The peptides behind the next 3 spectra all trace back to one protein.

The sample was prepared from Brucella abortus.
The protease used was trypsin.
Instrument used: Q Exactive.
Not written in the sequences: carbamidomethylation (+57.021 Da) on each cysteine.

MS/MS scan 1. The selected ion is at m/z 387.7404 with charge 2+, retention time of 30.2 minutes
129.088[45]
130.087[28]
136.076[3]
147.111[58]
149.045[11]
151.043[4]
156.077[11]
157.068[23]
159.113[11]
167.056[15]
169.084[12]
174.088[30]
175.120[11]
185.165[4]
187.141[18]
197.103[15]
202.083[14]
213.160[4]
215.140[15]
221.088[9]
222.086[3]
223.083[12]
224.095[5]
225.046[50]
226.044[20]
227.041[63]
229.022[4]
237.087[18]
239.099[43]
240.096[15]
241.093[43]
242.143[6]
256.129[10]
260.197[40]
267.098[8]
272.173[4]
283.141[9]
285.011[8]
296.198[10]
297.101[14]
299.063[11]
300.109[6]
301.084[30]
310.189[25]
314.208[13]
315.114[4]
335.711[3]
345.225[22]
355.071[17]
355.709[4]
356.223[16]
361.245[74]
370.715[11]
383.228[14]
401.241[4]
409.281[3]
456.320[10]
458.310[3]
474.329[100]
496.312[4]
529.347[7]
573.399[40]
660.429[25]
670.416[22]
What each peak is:
474.329 → y4
361.245 → y3
147.111 → y1
260.197 → y2
573.399 → y5
174.088 → a2
130.087 → y1-NH3
660.429 → y6
202.083 → b2
314.208 → int(VIT)
296.198 → int(VIT-H2O)
456.320 → y4-H2O
283.141 → b3-H2O
401.241 → int(SVIT)
Best hit: NSVITIK (99%)

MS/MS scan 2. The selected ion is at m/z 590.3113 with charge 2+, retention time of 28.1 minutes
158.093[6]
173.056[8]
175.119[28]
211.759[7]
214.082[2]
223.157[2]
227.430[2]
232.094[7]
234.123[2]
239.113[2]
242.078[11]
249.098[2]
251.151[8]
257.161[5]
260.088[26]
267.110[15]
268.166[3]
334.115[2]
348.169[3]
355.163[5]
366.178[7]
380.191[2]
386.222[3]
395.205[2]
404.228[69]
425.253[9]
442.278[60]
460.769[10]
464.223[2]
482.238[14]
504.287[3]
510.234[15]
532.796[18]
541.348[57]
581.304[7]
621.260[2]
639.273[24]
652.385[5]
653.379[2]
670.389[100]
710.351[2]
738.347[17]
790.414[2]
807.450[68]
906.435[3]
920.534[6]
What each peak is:
670.389 → y6
404.228 → y7^2
807.450 → y7
442.278 → y4
541.348 → y5
175.119 → y1
260.088 → b3
639.273 → b6
532.796 → y10^2
738.347 → b7
510.234 → b5
267.110 → int(HE)
482.238 → a5
242.078 → b3-H2O
460.769 → y8^2
425.253 → y4-NH3
173.056 → b2
251.151 → int(LH)
232.094 → a3
581.304 → p-H2O^2
366.178 → int(HEV)
158.093 → y1-NH3
920.534 → y8
652.385 → y6-H2O
257.161 → y2-NH3
355.163 → b4-H2O
504.287 → y9^2
348.169 → int(HEV-H2O)
268.166 → int(VPA)
906.435 → b9
395.205 → int(GSLH)
380.191 → int(LHE)
710.351 → a7
249.098 → int(HE-H2O)
621.260 → b6-H2O
239.113 → int(HE-CO)
223.157 → int(LH-CO)
Best hit: DGSLHEVPAVR (99%)

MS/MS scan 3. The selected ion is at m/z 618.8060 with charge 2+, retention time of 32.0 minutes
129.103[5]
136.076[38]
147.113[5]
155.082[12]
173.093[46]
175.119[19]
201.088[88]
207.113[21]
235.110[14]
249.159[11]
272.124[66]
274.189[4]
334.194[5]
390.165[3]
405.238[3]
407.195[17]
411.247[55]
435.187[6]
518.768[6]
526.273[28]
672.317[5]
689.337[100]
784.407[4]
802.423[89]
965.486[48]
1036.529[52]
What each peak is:
689.337 → y5
802.423 → y6
201.088 → b2
272.124 → b3
411.247 → y3
1036.529 → y8
965.486 → y7
173.093 → a2
136.076 → immonium Y
526.273 → y4
207.113 → int(AY-CO)
175.119 → y1
407.195 → a4
235.110 → int(AY)
435.187 → b4
518.768 → y8^2
672.317 → y5-NH3
274.189 → y2
784.407 → y6-H2O
Best hit: AEAYIYDHVR (99%)

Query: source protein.
Hypothetical fatty oxidation complex, beta subunit (BruAb2_0438, Q578S2).

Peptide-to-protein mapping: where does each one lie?
AEAYIYDHVR (2-11), DGSLHEVPAVR (20-30), NSVITIK (188-194).

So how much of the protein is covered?
28 of 402 amino acid residues (7%).